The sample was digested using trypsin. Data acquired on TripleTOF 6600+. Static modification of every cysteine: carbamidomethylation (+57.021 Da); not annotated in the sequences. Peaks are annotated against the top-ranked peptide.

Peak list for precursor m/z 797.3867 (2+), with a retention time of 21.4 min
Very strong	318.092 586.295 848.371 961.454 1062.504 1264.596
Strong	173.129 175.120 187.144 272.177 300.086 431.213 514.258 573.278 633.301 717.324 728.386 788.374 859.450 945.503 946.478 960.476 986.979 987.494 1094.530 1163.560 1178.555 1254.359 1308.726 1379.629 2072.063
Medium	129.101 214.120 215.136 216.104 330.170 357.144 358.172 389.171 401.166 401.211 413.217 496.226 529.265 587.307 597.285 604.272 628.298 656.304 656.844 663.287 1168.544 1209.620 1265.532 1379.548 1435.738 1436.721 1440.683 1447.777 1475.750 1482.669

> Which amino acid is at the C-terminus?
Arginine [R].

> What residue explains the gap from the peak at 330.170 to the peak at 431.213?
The difference is 101.043, which corresponds to threonine (T), residue mass 101.048.

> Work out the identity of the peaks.
175.120 -> y(1)+, 187.144 -> a(2)+, 215.136 -> b(2)+, 272.177 -> y(2)+, 330.170 -> b(3)+, 401.211 -> y(3)+, 431.213 -> b(4)+, 514.258 -> b(5)-H2O+, 529.265 -> y(4)+, 573.278 -> y(10)-H2O++, 586.295 -> y(5)+, 633.301 -> b(6)+, 717.324 -> y(6)+, 728.386 -> b(7)-H2O+, 788.374 -> parent-H2O++, 848.371 -> y(7)+, 961.454 -> y(8)+, 1062.504 -> y(9)+, 1163.560 -> y(10)+, 1264.596 -> y(11)+, 1379.629 -> y(12)+

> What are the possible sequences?
  TIDTTTLMMGQEPR | firm

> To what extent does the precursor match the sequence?
The expected m/z is 797.3842, making the error +3.1 ppm.

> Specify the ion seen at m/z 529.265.
The m/z 529.265 peak is y(4)+, meaning the last 4 residues (QEPR), charge 1+.